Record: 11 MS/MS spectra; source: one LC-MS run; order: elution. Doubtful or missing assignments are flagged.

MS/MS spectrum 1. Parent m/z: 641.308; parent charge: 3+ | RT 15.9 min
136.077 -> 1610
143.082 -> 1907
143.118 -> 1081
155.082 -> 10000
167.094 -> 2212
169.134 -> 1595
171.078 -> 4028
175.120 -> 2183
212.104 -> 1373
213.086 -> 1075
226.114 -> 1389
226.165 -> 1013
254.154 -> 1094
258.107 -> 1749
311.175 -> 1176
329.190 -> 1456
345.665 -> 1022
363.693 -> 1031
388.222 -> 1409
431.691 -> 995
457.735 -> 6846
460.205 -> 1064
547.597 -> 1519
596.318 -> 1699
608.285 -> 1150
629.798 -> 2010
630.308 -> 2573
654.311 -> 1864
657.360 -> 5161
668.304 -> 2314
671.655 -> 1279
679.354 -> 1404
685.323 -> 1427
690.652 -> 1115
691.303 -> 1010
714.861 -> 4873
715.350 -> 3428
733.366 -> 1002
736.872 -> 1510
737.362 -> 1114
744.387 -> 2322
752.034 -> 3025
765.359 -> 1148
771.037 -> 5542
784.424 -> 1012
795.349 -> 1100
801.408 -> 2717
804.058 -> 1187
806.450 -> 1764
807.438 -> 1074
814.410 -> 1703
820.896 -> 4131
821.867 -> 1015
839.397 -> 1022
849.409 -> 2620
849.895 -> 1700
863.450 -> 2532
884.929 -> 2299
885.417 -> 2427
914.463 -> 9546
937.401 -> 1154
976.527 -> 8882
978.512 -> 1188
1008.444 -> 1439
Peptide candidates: none found

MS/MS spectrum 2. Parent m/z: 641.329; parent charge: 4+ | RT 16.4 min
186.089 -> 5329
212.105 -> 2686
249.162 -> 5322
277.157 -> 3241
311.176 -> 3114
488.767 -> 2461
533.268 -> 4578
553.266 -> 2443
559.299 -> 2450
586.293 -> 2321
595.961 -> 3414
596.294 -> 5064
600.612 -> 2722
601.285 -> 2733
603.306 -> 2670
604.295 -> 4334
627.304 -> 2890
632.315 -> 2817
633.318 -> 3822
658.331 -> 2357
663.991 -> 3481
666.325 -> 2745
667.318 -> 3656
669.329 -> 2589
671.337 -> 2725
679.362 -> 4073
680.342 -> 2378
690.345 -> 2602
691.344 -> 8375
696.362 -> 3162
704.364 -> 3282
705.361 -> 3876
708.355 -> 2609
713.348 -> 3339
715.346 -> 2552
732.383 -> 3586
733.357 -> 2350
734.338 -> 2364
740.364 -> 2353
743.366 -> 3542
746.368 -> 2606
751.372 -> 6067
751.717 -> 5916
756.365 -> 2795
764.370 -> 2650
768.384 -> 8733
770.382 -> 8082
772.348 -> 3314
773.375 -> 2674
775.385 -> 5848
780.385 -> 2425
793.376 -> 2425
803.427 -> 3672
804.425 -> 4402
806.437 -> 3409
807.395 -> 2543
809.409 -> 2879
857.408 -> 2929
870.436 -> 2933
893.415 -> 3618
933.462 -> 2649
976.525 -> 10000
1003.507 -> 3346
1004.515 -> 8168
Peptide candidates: unidentified

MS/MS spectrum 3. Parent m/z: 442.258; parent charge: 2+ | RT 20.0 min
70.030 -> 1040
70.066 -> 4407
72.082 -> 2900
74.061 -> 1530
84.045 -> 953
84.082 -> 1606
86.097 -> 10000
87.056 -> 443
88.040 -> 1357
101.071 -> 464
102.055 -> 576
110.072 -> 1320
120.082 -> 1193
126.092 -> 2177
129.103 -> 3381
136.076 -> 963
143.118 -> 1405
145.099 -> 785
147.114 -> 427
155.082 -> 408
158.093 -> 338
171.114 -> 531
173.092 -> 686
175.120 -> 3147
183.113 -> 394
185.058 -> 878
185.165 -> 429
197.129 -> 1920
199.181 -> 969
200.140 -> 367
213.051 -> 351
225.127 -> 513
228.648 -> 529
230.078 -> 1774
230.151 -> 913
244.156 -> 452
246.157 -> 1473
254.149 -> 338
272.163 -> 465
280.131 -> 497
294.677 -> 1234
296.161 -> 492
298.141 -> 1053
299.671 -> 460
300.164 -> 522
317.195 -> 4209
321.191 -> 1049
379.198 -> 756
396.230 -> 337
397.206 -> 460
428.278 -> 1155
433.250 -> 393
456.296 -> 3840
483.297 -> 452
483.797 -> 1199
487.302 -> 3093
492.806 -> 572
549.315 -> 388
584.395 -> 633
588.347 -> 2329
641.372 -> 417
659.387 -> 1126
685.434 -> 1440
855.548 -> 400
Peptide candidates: no reliable match

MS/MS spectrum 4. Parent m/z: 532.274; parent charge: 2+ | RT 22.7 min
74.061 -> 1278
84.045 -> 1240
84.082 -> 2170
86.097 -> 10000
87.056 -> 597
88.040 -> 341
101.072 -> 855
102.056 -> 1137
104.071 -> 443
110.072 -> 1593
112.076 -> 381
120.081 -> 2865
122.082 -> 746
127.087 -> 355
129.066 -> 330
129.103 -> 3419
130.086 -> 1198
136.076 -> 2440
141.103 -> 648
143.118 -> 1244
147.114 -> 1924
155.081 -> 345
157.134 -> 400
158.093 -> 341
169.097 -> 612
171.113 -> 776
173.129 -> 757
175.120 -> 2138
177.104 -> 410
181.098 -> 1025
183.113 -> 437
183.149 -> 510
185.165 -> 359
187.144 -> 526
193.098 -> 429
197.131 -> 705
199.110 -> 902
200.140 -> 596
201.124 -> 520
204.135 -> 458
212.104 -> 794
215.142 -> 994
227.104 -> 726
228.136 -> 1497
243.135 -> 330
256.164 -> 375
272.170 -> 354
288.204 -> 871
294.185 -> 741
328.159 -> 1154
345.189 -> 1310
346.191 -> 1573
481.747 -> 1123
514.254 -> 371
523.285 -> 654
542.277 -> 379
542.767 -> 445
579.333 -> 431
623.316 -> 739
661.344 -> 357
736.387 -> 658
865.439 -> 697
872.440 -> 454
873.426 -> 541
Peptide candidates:
#1 TPELAEEFK (very likely)
Modifications: none | Cleavages seen: 6 of 8
Ion assignments: 86.097 is imm. L/I, 129.103 is y1-H2O, 120.081 is imm. F, 84.082 is imm. K-NH3, 147.114 is y1, 74.061 is a1, 84.045 is imm. E-H2O, 130.086 is y1-NH3, 328.159 is b3, 102.056 is imm. E, 481.747 is y8(2+), 181.098 is b2-H2O, 199.110 is b2, 171.113 is a2, 294.185 is y2, 623.316 is y5, 865.439 is y7, 736.387 is y6

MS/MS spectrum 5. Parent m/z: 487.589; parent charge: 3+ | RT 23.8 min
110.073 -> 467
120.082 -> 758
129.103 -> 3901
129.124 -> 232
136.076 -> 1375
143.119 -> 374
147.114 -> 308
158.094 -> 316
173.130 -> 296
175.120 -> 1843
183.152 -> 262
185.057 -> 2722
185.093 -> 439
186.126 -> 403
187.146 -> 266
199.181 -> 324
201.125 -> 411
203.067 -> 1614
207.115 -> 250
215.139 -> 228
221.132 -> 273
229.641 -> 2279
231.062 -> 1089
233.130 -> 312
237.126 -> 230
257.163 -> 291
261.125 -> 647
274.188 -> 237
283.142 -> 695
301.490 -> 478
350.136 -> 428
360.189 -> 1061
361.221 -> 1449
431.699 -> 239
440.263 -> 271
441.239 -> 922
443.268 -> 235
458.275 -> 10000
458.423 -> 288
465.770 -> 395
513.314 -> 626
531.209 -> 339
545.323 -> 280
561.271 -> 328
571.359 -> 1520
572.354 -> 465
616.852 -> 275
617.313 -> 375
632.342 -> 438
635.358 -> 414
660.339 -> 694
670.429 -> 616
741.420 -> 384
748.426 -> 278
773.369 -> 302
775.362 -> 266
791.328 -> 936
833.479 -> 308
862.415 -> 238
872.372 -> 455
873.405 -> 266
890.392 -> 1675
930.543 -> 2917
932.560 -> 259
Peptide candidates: unassigned

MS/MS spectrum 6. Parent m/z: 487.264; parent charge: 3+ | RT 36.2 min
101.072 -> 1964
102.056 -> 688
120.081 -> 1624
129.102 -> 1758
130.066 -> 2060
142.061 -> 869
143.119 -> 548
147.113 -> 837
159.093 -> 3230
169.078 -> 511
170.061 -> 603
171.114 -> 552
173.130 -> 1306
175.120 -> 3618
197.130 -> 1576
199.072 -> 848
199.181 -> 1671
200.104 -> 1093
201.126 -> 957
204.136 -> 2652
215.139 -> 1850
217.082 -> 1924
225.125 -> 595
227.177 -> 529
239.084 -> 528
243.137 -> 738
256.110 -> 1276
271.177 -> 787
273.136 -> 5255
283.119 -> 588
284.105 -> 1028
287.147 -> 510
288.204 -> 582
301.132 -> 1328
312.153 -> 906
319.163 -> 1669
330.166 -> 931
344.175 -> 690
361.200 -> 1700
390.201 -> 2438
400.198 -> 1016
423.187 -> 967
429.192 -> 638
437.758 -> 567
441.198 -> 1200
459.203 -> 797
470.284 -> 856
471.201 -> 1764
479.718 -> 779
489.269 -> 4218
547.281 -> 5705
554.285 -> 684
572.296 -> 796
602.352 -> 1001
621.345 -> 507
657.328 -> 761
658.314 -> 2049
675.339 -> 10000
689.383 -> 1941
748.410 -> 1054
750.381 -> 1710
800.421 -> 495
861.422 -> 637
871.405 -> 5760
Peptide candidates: unassigned

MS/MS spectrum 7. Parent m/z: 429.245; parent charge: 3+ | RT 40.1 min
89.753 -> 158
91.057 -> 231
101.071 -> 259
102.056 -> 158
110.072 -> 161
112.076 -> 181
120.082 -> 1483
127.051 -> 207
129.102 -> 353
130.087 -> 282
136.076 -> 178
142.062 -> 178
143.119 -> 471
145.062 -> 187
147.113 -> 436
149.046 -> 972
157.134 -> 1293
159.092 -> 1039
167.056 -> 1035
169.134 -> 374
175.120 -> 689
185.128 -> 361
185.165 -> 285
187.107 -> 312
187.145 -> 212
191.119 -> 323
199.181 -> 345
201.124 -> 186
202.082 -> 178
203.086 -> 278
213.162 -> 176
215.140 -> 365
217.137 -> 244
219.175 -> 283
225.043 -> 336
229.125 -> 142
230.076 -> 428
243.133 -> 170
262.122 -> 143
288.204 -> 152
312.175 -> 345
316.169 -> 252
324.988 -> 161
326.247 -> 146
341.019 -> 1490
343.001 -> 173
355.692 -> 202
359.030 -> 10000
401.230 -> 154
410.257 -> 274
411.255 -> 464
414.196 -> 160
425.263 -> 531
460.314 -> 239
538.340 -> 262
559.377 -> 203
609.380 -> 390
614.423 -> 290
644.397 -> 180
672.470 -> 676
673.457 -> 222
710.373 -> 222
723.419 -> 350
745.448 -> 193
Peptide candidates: no peptide assigned

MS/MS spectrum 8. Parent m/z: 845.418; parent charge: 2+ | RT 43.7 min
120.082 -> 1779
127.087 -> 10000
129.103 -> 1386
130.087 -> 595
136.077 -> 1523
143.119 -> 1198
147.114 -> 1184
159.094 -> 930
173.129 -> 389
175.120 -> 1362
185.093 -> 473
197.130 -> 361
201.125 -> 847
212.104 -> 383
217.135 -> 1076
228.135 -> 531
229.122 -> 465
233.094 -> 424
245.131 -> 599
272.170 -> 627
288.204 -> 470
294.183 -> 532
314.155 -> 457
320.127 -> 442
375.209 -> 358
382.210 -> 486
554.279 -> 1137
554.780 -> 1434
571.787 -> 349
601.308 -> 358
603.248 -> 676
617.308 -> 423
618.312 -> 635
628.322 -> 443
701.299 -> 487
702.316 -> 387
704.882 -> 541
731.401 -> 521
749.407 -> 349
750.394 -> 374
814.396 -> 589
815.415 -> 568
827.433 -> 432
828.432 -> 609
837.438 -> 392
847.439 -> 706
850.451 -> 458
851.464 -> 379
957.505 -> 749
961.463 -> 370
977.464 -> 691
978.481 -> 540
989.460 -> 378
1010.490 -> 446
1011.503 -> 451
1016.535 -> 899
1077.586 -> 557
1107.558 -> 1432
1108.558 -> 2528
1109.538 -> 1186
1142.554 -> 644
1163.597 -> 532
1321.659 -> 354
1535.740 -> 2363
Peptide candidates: unassigned

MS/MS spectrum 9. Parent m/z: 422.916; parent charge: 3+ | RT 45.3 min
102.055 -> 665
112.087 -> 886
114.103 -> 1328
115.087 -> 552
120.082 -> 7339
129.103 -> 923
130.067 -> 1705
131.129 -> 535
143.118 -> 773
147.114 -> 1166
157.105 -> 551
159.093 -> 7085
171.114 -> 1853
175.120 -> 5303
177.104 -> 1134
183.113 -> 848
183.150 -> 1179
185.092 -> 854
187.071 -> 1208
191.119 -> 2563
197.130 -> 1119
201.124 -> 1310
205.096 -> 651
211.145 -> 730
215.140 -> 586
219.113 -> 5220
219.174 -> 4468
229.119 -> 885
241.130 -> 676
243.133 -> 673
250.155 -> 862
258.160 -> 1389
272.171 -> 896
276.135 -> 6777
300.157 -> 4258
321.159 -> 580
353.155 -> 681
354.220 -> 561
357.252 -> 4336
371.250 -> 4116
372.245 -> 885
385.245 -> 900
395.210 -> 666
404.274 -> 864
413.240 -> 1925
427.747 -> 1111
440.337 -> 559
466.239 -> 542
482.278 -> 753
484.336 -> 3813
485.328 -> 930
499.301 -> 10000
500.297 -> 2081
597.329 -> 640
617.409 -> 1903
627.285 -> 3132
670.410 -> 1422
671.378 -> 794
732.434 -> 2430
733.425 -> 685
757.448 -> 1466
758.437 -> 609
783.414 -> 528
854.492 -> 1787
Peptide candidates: no reliable match

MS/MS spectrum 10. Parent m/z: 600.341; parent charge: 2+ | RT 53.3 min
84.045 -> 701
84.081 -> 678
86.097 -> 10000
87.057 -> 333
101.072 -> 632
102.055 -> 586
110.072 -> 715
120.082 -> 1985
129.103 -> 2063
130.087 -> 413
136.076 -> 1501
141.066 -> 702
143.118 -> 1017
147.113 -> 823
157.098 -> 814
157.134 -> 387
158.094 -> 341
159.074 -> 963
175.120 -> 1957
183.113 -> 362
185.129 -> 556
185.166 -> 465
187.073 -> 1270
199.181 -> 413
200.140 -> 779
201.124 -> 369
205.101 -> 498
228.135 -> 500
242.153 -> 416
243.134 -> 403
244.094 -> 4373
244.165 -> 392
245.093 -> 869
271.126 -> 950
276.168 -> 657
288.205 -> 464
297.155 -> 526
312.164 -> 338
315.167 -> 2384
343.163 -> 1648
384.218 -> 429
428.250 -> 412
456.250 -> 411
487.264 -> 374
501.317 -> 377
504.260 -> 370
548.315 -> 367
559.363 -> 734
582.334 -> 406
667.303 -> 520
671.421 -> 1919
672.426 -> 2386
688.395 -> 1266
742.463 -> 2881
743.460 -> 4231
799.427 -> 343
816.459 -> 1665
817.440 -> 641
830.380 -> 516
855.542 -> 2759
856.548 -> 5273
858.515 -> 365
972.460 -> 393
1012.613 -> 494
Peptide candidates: unidentified
Part of the spectrum fits: DAGVIAGLNVLR/2 at m/z 599.36, with 175.120 is y1, 187.073 is b2, 244.094 is b3, 288.205 is y2, 343.163 is b4, 501.317 is y4, 671.421 is y6, 855.542 is y8

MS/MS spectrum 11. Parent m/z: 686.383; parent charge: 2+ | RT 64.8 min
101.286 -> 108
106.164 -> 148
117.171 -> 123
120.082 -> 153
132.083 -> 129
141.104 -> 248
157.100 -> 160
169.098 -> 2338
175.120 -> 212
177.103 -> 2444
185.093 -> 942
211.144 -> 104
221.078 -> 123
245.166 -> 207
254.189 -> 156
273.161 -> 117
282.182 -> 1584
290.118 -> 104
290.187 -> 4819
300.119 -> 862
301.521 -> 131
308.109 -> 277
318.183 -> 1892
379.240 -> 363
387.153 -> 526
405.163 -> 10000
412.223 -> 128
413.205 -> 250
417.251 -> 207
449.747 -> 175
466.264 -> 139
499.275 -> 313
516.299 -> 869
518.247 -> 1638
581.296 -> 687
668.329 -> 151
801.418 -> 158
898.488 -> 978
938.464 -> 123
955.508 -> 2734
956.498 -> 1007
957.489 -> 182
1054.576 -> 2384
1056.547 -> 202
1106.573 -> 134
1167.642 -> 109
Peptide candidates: unidentified

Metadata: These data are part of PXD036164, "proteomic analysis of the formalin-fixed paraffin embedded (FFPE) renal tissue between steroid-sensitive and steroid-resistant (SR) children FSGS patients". The analysed material came from Homo sapiens. FFPE sections deparaffinized (xylene, ethanol series), lysed/reduced/alkylated at 99°C, trypsin digested, C18 desalted; EASY-nLC 1200 C18 75 min gradient on Q Exactive HF-X, DDA, HCD. Sample conditions: material: kidney biopsy, formalin-fixed paraffin-embedded; clinical group: focal segmental glomerulosclerosis (children). Protease: trypsin. Acquired with HCD fragmentation.